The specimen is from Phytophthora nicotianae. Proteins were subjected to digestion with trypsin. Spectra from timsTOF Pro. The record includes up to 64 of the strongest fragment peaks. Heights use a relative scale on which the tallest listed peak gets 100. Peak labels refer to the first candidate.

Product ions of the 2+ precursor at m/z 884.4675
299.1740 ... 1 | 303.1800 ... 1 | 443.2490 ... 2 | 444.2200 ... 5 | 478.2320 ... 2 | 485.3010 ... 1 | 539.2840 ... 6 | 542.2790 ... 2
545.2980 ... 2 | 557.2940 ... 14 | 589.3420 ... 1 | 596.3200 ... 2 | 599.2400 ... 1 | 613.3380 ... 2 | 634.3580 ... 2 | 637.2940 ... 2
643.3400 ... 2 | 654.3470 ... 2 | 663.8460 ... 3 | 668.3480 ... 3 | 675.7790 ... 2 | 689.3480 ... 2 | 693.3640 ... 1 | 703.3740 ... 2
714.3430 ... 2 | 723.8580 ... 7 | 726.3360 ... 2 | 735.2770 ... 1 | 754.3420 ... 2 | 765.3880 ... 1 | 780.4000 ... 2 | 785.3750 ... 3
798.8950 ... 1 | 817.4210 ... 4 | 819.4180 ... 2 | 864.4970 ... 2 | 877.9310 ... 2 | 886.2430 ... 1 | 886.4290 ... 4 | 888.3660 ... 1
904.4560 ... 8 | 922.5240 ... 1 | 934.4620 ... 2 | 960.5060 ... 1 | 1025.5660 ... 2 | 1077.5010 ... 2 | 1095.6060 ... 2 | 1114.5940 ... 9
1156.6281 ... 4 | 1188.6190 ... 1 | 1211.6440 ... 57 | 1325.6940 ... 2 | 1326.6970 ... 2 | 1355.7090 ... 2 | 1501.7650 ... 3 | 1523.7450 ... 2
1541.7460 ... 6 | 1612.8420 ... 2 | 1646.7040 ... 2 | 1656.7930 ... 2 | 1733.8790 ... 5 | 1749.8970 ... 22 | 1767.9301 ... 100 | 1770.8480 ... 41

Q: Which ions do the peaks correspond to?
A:
y2 +QR	303.18
y4 +EL	545.30
y6 +AS	703.37
y7 +N	817.42
y8 +S	904.46
y10 +PL	1114.59
y11 +P	1211.64
y12 +N	1325.69
y14 +DT	1541.75
b4	443.25
b5 +N	557.29
b6 +P	654.35
b8 +PL	864.50
y8-H2O	886.43
y8-NH3 2+	444.22
y14-H2O	1523.75
y15-NH3 2+	819.42
b5-H2O	539.28
prec	1767.93
y12 M+1	1326.70

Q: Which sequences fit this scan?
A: LLDTNPPLSNASELQR
P(correct): 99%